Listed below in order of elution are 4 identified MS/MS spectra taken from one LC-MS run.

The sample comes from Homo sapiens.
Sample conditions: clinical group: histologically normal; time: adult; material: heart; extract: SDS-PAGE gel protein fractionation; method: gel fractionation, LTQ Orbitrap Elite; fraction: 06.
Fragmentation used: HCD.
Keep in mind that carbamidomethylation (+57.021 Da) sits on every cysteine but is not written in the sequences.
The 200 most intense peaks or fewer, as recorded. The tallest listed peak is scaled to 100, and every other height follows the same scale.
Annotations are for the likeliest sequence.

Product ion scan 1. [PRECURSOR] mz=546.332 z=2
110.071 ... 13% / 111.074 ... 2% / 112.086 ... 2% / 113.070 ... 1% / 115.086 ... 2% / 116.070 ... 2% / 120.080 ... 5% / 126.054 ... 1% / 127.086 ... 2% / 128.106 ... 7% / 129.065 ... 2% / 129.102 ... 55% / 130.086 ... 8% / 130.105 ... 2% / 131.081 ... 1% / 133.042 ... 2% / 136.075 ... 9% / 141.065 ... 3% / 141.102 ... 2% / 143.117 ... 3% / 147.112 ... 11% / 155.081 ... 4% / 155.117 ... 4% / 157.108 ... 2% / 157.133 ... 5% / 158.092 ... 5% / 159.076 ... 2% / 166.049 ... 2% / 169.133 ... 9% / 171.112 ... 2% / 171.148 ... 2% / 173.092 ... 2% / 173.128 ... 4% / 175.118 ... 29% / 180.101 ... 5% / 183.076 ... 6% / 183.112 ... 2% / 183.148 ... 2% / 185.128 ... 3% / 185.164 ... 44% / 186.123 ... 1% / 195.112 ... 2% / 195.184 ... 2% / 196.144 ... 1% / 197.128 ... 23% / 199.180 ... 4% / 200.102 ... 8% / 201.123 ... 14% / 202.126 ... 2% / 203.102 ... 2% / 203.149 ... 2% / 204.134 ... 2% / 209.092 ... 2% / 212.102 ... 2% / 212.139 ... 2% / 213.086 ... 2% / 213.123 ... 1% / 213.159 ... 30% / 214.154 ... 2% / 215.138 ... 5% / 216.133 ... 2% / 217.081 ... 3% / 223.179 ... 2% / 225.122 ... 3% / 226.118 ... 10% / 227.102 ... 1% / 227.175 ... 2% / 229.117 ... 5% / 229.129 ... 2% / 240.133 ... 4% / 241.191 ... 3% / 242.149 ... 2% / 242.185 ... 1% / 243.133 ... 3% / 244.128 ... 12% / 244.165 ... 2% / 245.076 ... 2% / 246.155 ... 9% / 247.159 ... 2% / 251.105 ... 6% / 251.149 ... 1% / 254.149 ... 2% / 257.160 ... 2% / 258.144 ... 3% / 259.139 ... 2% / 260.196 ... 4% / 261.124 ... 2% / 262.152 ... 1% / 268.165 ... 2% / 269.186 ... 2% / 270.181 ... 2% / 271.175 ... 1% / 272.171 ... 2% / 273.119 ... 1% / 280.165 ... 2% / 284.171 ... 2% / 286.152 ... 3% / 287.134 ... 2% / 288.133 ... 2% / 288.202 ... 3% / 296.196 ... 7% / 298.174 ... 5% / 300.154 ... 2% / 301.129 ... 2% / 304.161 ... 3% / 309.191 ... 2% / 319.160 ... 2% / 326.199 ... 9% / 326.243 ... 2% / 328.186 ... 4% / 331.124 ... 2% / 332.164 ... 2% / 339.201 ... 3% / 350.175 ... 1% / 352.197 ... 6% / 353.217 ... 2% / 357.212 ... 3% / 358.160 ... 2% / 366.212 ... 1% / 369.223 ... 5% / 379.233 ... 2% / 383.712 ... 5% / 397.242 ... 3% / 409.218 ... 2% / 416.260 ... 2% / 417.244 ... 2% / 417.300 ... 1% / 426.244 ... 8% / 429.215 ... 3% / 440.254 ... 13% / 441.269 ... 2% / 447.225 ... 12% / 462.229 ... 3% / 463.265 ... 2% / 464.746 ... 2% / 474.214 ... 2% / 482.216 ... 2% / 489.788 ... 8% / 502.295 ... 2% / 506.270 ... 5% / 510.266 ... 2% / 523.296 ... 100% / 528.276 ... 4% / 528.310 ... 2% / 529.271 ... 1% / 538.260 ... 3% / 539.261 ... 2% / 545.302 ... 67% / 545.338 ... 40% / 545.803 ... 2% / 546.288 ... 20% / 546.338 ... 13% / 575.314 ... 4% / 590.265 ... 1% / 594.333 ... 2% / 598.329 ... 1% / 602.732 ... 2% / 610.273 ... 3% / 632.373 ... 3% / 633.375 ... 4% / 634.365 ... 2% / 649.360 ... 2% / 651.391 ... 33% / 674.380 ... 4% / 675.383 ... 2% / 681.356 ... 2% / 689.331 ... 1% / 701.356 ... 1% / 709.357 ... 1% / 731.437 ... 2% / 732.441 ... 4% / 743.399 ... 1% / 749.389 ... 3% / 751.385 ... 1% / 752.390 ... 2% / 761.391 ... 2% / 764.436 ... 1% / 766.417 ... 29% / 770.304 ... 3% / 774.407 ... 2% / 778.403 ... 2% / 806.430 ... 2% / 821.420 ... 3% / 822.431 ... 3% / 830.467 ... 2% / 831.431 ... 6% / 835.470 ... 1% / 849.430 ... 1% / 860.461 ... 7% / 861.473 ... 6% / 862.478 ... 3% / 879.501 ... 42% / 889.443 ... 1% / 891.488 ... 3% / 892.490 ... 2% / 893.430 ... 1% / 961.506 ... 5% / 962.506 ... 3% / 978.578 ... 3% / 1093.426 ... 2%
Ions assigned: y5 at 523.30, a2 at 185.16, y8 at 879.50, y6 at 651.39, b2 at 213.16, y7 at 766.42, y1 at 175.12, internal-LD-CO at 201.12, y8(2+) at 440.25, internal-DK at 244.13, y6(2+) at 326.20, y4 at 426.24, y9(2+) at 489.79, y3-NH3 at 352.20, y1-NH3 at 158.09, y5-NH3 at 506.27, y3 at 369.22, internal-LD at 229.12, y7(2+) at 383.71, internal-VLD at 328.19, internal-PG at 155.08, internal-LDK at 357.21, y9 at 978.58, y7-NH3 at 749.39, internal-LD-CO+i at 202.13, internal-PG-CO at 127.09, b7-H2O(2+) at 353.22, y4-NH3 at 409.22, y2 at 272.17, immonium R-NH3 at 112.09, internal-PP at 195.11, b3 at 326.24, y6-NH3 at 634.37, b4 at 441.27, internal-DK-CO at 216.13, y1-H2O at 157.11, y5(2+) at 262.15
Rank 1: LVLDKPGPPR
Confidence: very high
Other possibilities: none
PTMs: none
Formula: C50H86N14O13
Bonds covered: 9 of 9
From protein: Titin (TTN, Q8WZ42)
Neutral mass: 1090.649 Da

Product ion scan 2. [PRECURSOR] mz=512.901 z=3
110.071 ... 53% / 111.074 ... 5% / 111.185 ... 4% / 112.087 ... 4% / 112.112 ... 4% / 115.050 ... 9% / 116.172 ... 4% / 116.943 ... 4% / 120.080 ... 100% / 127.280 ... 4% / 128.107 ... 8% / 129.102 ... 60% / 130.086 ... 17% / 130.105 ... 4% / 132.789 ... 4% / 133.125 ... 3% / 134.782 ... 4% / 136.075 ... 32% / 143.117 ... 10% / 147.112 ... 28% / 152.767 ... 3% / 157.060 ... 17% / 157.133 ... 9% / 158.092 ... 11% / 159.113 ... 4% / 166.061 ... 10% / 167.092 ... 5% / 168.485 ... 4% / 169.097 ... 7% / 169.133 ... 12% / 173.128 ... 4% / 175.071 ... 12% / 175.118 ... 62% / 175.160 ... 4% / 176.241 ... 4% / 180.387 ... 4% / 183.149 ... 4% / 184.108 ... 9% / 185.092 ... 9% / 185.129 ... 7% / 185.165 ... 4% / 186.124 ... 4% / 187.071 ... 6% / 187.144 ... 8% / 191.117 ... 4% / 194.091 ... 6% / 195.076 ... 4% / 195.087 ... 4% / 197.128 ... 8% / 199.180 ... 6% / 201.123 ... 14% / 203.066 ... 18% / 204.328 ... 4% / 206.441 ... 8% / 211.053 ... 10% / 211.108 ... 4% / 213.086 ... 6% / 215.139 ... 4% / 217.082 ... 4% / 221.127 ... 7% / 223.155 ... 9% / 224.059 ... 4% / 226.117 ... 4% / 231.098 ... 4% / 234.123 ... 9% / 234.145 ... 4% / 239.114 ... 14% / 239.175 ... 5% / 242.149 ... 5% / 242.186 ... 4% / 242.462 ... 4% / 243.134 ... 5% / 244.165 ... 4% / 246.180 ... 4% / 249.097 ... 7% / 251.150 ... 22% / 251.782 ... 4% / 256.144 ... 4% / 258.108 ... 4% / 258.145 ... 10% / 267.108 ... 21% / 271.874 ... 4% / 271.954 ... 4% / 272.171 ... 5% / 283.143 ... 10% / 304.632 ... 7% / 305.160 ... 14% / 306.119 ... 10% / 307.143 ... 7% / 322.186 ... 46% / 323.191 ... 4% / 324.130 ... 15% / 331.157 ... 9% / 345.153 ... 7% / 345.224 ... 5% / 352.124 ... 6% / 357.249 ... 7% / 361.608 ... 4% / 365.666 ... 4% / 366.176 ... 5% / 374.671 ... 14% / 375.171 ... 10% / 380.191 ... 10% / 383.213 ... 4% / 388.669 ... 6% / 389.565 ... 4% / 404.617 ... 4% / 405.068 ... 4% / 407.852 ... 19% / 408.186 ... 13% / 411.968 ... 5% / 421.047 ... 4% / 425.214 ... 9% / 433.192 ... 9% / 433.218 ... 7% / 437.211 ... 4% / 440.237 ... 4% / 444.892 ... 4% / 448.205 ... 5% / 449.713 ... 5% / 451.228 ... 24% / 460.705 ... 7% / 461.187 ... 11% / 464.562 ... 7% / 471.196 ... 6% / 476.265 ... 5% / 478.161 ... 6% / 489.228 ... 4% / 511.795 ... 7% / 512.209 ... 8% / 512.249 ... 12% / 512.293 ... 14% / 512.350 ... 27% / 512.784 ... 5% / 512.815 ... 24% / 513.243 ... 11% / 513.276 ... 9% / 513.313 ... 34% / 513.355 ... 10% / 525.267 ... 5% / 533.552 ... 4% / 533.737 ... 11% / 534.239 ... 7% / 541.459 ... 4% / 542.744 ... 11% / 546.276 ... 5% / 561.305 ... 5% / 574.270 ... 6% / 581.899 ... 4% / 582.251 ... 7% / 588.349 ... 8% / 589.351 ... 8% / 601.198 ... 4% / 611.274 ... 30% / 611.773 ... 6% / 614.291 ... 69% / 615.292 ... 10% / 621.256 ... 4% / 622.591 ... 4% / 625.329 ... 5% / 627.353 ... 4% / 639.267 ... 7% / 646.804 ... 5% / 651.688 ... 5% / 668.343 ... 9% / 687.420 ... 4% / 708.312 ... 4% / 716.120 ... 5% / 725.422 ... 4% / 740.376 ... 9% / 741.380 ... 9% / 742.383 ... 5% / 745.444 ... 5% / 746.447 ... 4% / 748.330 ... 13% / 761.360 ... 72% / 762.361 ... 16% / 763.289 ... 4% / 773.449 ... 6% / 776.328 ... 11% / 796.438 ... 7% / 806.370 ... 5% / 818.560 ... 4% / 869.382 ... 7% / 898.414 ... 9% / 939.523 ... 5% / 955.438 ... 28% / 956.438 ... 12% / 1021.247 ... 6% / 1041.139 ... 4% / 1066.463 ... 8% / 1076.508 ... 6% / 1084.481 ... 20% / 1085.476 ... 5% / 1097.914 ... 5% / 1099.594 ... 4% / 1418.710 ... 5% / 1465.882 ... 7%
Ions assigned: immonium F at 120.08, y5 at 761.36, y4 at 614.29, y1 at 175.12, immonium H at 110.07, y2 at 322.19, immonium Y at 136.08, y9(2+) at 611.27, y7 at 955.44, y3 at 451.23, internal-LH at 251.15, internal-HE at 267.11, y8 at 1084.48, y9(3+) at 407.85, b2 at 203.07, y5+i at 762.36, internal-HEG at 324.13, internal-HE-CO at 239.11, y2-NH3 at 305.16, y9(3+)+i at 408.19, a7 at 748.33, y7+i at 956.44, a2 at 175.07, y8-H2O(2+) at 533.74, y8(2+) at 542.74, y1-NH3 at 158.09, b7 at 776.33, internal-HEGH at 461.19, internal-LHE at 380.19, y4+i at 615.29, internal-HEG-H2O at 306.12, y6 at 898.41, internal-LH-CO at 223.16, y8-H2O at 1066.46, b5 at 582.25, internal-HE-H2O at 249.10, y8-H2O(2+)+i at 534.24, y3-H2O at 433.22, b6 at 639.27, b7(2+) at 388.67, y9(2+)+i at 611.77, internal-EGHF at 471.20, internal-EG at 187.07, y6(2+) at 449.71, y8+i at 1085.48, internal-DLH at 366.18, immonium H+i at 111.07, internal-GH-CO at 167.09, immonium R-NH3 at 112.09, b6-H2O at 621.26, internal-LHEG at 437.21, y3(2+) at 226.12, internal-GH at 195.09, y2+i at 323.19
Rank 1: SDLHEGHFYEFR
Confidence: very high
Other possibilities: none
PTMs: none
Formula: C70H93N19O21
Bonds covered: 10 of 11
From protein: Myomesin-3 (MYOM3, Q5VTT5)
Neutral mass: 1535.681 Da

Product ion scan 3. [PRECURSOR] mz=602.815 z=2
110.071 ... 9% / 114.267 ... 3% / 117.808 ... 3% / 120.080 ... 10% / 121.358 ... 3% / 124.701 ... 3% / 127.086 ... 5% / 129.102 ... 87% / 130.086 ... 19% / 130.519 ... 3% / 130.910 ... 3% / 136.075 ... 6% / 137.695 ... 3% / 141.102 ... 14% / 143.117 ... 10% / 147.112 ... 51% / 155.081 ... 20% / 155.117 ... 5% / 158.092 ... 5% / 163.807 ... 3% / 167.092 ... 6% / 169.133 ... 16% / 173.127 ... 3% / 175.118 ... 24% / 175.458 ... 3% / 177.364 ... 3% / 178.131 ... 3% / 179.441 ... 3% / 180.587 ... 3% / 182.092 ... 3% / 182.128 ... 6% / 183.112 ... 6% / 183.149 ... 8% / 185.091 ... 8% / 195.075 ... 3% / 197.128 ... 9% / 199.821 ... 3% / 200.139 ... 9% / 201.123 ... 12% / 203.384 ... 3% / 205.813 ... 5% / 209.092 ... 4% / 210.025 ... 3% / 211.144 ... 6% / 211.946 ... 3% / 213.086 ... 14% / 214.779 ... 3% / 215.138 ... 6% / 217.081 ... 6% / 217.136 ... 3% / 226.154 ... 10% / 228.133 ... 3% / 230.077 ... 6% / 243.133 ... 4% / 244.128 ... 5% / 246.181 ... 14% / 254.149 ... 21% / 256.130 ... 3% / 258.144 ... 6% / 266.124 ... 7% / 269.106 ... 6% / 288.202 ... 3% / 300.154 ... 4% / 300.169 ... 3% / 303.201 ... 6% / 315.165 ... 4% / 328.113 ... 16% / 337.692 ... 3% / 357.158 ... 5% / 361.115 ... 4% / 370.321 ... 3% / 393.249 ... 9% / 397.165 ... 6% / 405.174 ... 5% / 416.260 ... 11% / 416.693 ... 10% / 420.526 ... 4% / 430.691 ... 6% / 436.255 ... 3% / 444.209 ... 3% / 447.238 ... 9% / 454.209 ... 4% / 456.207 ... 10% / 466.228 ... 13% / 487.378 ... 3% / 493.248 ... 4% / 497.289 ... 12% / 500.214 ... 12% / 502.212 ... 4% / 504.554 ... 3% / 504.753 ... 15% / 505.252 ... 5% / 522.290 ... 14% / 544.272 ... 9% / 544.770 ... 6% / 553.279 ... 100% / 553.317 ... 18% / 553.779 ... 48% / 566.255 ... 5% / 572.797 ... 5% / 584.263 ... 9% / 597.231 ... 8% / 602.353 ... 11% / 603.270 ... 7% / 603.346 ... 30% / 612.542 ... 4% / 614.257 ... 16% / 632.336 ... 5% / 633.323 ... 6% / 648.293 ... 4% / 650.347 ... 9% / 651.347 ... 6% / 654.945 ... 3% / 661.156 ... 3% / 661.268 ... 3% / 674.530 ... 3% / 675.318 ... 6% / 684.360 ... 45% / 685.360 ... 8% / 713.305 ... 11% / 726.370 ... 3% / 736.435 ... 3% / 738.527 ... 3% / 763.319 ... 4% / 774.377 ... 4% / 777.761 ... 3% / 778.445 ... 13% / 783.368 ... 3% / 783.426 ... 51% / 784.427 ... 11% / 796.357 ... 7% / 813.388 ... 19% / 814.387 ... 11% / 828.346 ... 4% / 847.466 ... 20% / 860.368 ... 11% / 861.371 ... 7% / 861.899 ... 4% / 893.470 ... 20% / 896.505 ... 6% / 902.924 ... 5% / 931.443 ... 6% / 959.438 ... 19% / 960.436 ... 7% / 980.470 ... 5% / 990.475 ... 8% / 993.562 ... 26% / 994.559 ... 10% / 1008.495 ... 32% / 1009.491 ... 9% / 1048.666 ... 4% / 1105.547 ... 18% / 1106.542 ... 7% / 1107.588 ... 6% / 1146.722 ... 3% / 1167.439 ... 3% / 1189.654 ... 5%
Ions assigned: y9(2+) at 553.28, y1-H2O at 129.10, y1 at 147.11, y9(2+)+i at 553.78, y8 at 1008.50, y7 at 893.47, b8 at 959.44, y1-NH3 at 130.09, y9 at 1105.55, a2 at 169.13, internal-PDD at 328.11, y8(2+) at 504.75, y2 at 246.18, y4 at 522.29, y6 at 778.45, internal-PDDKQE at 713.31, immonium F at 120.08, internal-PDDK at 456.21, y5 at 650.35, y9-H2O(2+) at 544.27, y3 at 393.25, y8+i at 1009.49, y7(2+) at 447.24, internal-PDDKQ at 584.26, b2 at 197.13, y9+i at 1106.54, b8+i at 960.44, y9-H2O(2+)+i at 544.77, y5+i at 651.35, y5-NH3 at 633.32, a8 at 931.44, internal-QEF at 405.17, y5-H2O at 632.34, y8(2+)+i at 505.25
Rank 1: VPDDKQEFVK
Confidence: very high
Other possibilities: none
PTMs: none
Formula: C54H85N13O18
Bonds covered: 9 of 9
From protein: Myosin-7 (MYH7, P12883)
Neutral mass: 1203.615 Da

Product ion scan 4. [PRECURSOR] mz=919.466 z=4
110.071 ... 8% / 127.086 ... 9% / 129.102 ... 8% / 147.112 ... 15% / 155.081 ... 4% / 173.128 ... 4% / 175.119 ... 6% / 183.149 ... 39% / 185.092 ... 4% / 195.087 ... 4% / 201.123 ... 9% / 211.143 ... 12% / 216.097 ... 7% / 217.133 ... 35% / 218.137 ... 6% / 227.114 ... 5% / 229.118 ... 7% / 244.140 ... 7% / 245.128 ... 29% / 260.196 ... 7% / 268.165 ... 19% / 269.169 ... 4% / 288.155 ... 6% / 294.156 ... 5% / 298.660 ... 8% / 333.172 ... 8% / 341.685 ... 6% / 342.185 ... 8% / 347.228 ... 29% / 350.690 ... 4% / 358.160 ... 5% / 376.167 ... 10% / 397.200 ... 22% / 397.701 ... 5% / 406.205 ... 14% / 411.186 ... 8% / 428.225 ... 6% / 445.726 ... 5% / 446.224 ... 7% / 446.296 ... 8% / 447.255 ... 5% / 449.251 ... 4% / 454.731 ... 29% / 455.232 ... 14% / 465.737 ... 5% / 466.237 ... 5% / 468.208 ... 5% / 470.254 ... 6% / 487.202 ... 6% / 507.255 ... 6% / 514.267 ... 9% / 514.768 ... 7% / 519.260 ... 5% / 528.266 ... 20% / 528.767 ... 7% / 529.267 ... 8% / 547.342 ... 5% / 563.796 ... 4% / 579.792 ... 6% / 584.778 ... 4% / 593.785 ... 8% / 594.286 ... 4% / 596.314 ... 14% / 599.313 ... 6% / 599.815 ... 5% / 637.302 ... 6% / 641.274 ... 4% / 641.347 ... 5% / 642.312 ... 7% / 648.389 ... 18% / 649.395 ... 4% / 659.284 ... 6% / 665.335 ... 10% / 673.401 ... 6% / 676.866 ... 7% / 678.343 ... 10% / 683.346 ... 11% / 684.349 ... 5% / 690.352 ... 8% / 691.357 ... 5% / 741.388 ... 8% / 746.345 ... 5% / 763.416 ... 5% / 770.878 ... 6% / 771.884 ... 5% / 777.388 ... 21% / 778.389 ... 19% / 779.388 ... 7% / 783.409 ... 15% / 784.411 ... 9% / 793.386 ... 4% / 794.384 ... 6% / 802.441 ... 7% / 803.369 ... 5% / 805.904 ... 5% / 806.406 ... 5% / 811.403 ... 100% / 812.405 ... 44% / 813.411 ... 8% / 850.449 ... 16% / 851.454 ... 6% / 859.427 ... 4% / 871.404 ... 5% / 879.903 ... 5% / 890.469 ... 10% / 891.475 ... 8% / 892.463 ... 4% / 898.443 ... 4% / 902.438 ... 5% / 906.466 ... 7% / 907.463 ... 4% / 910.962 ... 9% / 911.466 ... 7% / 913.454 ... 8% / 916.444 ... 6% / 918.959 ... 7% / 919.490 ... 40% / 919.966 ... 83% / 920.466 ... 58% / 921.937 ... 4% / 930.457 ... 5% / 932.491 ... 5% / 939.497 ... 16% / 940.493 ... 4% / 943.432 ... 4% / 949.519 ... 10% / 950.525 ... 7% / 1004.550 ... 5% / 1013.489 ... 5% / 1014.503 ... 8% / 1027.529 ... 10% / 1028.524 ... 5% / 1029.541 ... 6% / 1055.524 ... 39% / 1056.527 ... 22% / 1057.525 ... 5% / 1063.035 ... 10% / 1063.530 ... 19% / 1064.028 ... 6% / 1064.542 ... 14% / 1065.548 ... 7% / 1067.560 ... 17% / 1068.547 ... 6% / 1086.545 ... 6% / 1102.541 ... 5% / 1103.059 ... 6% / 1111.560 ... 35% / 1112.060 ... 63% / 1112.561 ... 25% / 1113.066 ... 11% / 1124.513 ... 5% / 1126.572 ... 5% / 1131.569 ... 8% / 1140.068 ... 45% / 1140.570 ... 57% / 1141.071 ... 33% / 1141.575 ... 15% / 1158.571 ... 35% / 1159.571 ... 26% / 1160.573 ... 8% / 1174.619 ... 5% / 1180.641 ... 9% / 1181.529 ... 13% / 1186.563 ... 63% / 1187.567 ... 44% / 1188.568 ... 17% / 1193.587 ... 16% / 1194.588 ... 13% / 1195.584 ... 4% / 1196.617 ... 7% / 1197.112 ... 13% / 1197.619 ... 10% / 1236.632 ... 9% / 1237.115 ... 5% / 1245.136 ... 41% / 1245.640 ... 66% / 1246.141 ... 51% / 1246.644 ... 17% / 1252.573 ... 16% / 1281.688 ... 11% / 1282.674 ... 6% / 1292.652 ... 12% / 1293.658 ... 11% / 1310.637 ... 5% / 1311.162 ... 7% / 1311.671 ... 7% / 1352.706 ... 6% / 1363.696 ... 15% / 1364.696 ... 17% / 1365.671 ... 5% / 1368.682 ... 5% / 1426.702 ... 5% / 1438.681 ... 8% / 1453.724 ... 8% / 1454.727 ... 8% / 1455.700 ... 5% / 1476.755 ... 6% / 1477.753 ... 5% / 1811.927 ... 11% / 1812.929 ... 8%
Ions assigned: b8 at 811.40, y24(2+)+i at 1245.64, y21(2+)+i at 1112.06, b11 at 1186.56, y22(2+)+i at 1140.57, y24(2+)+2i at 1246.14, y22(2+) at 1140.07, b8+i at 812.41, b11+i at 1187.57, y24(2+) at 1245.14, internal-PI-CO at 183.15, b10 at 1055.52, internal-PF-CO at 217.13, y21(2+) at 1111.56, a11 at 1158.57, y22(2+)+2i at 1141.07, b9(2+) at 454.73, y3 at 347.23, internal-PF at 245.13, a11+i at 1159.57, y21(2+)+2i at 1112.56, b10+i at 1056.53, b8-H2O(2+) at 397.20, b10(2+) at 528.27, internal-PIG at 268.17, y20(2+)+i at 1063.53, y6 at 648.39, y24(2+)+3i at 1246.64, b11+2i at 1188.57, y13+i at 1364.70, y8 at 850.45, y11 at 1193.59, y1 at 147.11, a8 at 783.41, y13 at 1363.70, y22(2+)+3i at 1141.58, b9(2+)+i at 455.23, b6 at 596.31, b8(2+) at 406.21, y11+i at 1194.59, y23(2+)+i at 1197.11, y12 at 1292.65, internal-PI at 211.14, b7 at 683.35, y21(2+)+3i at 1113.07, y17 at 1811.93, y12+i at 1293.66, y20(2+) at 1063.04, b7-H2O at 665.34, y9 at 949.52, y23(2+)+2i at 1197.62, a10 at 1027.53, internal-PFM at 376.17, internal-GP-CO at 127.09, internal-TV at 201.12, y24-NH3(2+) at 1236.63, a8+i at 784.41, b11(2+) at 593.79, y4 at 446.30, y19(2+) at 1014.50, immonium H at 110.07, internal-PPSE at 411.19, a11+2i at 1160.57, b14 at 1453.72, b6(2+) at 298.66, b14+i at 1454.73, y1-H2O at 129.10, b7-H2O(2+) at 333.17, b8+2i at 813.41, internal-MPI at 342.19, b10(2+)+2i at 529.27, y17+i at 1812.93, y17(2+) at 906.47, y9+i at 950.53, y2 at 260.20, internal-VE at 229.12, b12(2+) at 642.31, internal-SQ at 216.10, b2 at 244.14, b10(2+)+i at 528.77, y23(2+) at 1196.62, internal-PF-CO+i at 218.14, y8+i at 851.45, b4 at 428.23, b8-NH3 at 794.38, y20(2+)+2i at 1064.03, internal-TVS at 288.16, b10-H2O(2+) at 519.26, b7+i at 684.35, a10+i at 1028.52, b8-H2O(2+)+i at 397.70, b10+2i at 1057.53, b9-H2O(2+) at 445.73, b2-NH3 at 227.11, y7 at 763.42, y5 at 547.34, y9-NH3 at 932.49, internal-PS at 185.09, y11+2i at 1195.58, b11-H2O(2+) at 584.78, y6+i at 649.40, internal-GP at 155.08, b11(2+)+i at 594.29, b17-NH3(2+) at 859.43, internal-PTHL at 449.25, b8-H2O at 793.39, internal-TV-CO at 173.13, internal-PIG+i at 269.17
Rank 1: SRPSPASQPFMPIGPPSEPTHLAVEDVSDTTVSLK
Confidence: very high
Other possibilities: none
PTMs: none
Formula: C161H256N42O54S
Bonds covered: 26 of 34
From protein: Myosin-binding protein C, cardiac-type (MYBPC3, Q14896)
Neutral mass: 3673.835 Da